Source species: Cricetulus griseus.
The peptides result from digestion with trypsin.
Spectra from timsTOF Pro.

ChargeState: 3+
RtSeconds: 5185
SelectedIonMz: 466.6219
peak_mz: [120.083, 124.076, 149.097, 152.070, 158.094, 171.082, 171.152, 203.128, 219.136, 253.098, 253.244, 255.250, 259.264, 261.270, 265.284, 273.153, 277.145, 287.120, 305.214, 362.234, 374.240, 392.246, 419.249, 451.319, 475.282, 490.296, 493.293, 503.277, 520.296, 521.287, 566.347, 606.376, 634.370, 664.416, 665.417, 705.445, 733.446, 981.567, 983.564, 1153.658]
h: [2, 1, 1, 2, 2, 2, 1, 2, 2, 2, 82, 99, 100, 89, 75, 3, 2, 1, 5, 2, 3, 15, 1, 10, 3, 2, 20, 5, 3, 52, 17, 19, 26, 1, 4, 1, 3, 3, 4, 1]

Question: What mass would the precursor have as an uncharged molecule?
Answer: 1396.844 Da, where the mass equals 3 times (m/z − 1.00728).

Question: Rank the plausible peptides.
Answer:
* [TMTpro]-SELVVDK[TMTpro] - 99%

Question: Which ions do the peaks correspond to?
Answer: whole tag at 305.214, b1 at 392.246, y1 at 451.319, a2 at 493.293, b2-H2O at 503.277, b2 at 521.287, y2 at 566.347, a3 at 606.376, b3 at 634.370, y3 at 665.417, a4 at 705.445, b4 at 733.446

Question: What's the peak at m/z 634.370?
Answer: The annotation at m/z 634.370 is b3, which stands for the first 3 residues (SEL), charge 1+.

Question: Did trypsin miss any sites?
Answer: The peptide contains none.

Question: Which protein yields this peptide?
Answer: Centrin-3 (Cetn3, G3HL74), residues 7 to 13.